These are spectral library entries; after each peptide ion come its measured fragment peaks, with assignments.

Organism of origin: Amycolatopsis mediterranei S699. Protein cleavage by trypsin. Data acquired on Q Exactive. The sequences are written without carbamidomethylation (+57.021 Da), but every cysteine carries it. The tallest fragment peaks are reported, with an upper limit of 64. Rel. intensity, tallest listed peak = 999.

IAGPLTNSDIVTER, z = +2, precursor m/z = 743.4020
127.0864 204 internal GP-28
129.1021 406
131.0810 100
136.0758 32
141.0656 52
141.1015 35
155.0812 366 internal GP
157.1334 190 a2
175.1185 163 y1
178.0529 46
183.1484 319 internal PL-28
185.1278 148 b2
198.1232 153
210.0249 291
211.1432 139 internal PL
226.1178 127 internal AGP
240.1708 93
242.1494 283 b3
268.1644 158 internal GPL
287.1699 181
294.1808 31
303.6956 49
311.2073 163 a4
339.2012 118 b4
351.1997 37
369.2106 41 internal GPLT
405.2058 249 y3
422.2377 53
424.2887 61
504.2749 193 y4
604.8086 32
613.8168 149 y11-18(2+)
617.3608 200 y5
622.8215 277 y11(2+)
623.3263 315 y11(2+) M+1
633.8138 47
634.3179 58
642.3254 127 y12-18(2+)
642.8260 150 y12-17(2+)
643.3005 40
651.3405 84 y12(2+)
651.8364 138
732.3893 223 y6
795.6706 39
819.4204 334 y7
916.4406 43 y8-17
933.4633 660 y8
952.4898 44
988.5086 125
989.5066 218
990.4872 108
996.5026 37
1016.5085 48 y9-18
1017.4794 100 y9-17
1034.5103 999 y9
1045.5297 141
1061.5066 40
1147.6000 228 y10
1148.5886 100
1198.6198 109
1199.6461 476
1244.6334 120 y11
1301.6710 170 y12
1302.6545 105
Posterior probability: 0.99

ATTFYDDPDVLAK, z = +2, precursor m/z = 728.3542
120.0807 346 Imm-F
127.0866 58
129.1018 77 y1-18
130.0862 65 y1-17
136.0757 228 Imm-Y
145.0968 89 a2
147.1127 225 y1
155.0814 169 b2-18
173.0916 211 b2
175.1188 65
178.0527 87
183.1123 61
185.1648 56
200.1031 187
200.1395 200 y2-18
203.1176 143
208.0826 255
210.0241 140
210.1237 58
211.1075 82
218.1495 230 y2
221.1277 634 internal TF-28
228.1317 67
238.1184 299
249.1230 240 internal TF
256.1285 642 b3-18
283.1433 94
312.1535 64 internal PDV
313.1880 68
331.2336 224 y3
377.2956 50
393.2117 61
403.1986 75 b4-18
413.1965 50
425.2368 49 internal PDVL
430.3026 228 y4
496.2745 59 internal PDVLA
542.2111 72
642.3810 999 y6
704.3556 193
719.3879 80
757.4077 231 y7
812.4439 49
817.4404 147
872.4352 515 y8
930.5211 95
1011.5600 53
1012.5851 172
1035.4989 834 y9
1182.5643 196 y10
1228.6499 78
Posterior probability: 0.99

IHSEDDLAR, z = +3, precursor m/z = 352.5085
74.0606 38
84.0448 44 Imm-E-18
84.0812 556
86.0969 878 Imm-L/I
88.0396 135 Imm-D
102.0553 37 Imm-E
110.0715 128 Imm-H
112.0870 30 Imm-R-17
114.0663 44
116.0708 30
120.0810 29
129.1022 123
131.0815 39
143.1180 38
154.0863 28
155.1177 34
158.0921 95 y1-17
159.0763 30
166.0608 116
173.0911 48
173.1281 71
175.1187 381 y1
180.1235 40 y3(2+)
183.1125 39
187.1082 28
201.1231 70
208.5647 40
220.1185 51
223.1550 54 a2
225.0982 37 internal HS
229.1304 91 y2-17
234.1228 103
246.1557 999 y2
251.1496 393 b2
254.1486 49
300.1651 27
317.1936 29
320.1717 41 b3-18
327.6816 143
338.1821 91 b3
346.1965 30
346.5315 39
359.2396 275 y3
364.6704 29
432.2196 34
449.2126 36 b4-18
456.2576 40 y4-18
467.2238 75 b4
469.1644 40 internal HSED
474.2666 139 y4
475.2804 54
484.2509 60
519.2814 30
545.3037 47
564.2388 33 b5-18
566.1835 37
582.2515 86 b5
584.1910 74
586.2974 26
589.2988 36 y5
590.3052 61
654.3561 214
679.2662 53 b6-18
697.2777 160 b6
Posterior probability: 0.99

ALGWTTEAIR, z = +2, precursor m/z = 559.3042
84.0446 25 Imm-E-18
86.0968 680 Imm-L/I
87.0444 239
89.0601 829
92.0163 27
99.0444 388
102.0554 25 Imm-E
106.8117 24
111.0443 170
125.0595 84
129.0546 49
129.1020 24
130.0650 108
131.0697 111
132.0805 34
133.0857 999
151.0962 96
155.0697 372
157.1333 843 a2
159.0914 324 Imm-W
173.0805 124
175.0966 96
175.1190 152 y1
177.1118 301
178.0529 213
185.1288 264 b2
195.1220 47
199.0963 135
210.0250 96
216.1129 110
217.1122 44
239.1470 30
242.1492 90 b3
243.1219 118
243.1490 26
244.1071 116
261.1328 117
287.1479 41
305.1583 245
349.1855 43
359.2388 92 y3
393.2160 31
401.2376 45
455.2451 35
489.2843 35
499.2724 91
529.2790 35 b5
543.3000 454
589.3300 160 y5
590.3344 165
690.3768 406 y6
691.3809 602
787.4250 32
876.4484 29 y7
877.4564 170
916.4594 35 y8-17
933.4736 188 y8
934.4796 938
Posterior probability: 0.99

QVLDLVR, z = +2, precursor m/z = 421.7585
60.0562 30
70.0657 112
72.0813 275 Imm-V
83.0608 63
84.0448 80 Imm-Q-17
86.0968 999 Imm-L/I
101.0713 80 a1
110.0713 35
112.0872 30 Imm-R-17
116.0706 18
120.0807 72
129.1022 25
136.0753 33
143.1180 37
144.0804 48
155.1178 44
157.1081 18 y1-18
158.0917 41 y1-17
159.0917 21
164.1063 17
171.1129 24
173.1282 27
175.1188 383 y1
182.1286 518
183.1127 460
185.1647 82 internal VL-28
197.1283 24
200.1389 315 a2
201.1231 64 internal LD-28
207.9599 24
210.1234 225 b2-18
211.1071 50 b2-17
213.1598 34 internal VL
215.1393 20
228.1342 71 b2
229.1174 126 internal LD
257.1607 58 y2-17
274.1868 159 y2
308.1935 29 y5(2+)
323.2072 39 b3-18
324.1896 33 b3-17
328.1873 19 internal VLD
342.1996 36 internal LDL
370.2430 23 y3-17
387.2704 523 y3
393.2123 20
412.7523 467 precursor-18(2+)
438.2344 81 b4-18
439.2190 52 b4-17
472.2866 41
482.3431 20
484.2855 27 y4-18
485.2754 26 y4-17
502.2974 694 y4
512.2832 19
551.3166 37 b5-18
557.3168 38
597.3640 17
601.3643 22
615.3812 690 y5
625.3654 19
630.3871 35
672.3994 27
714.4521 43 y6
Posterior probability: 0.99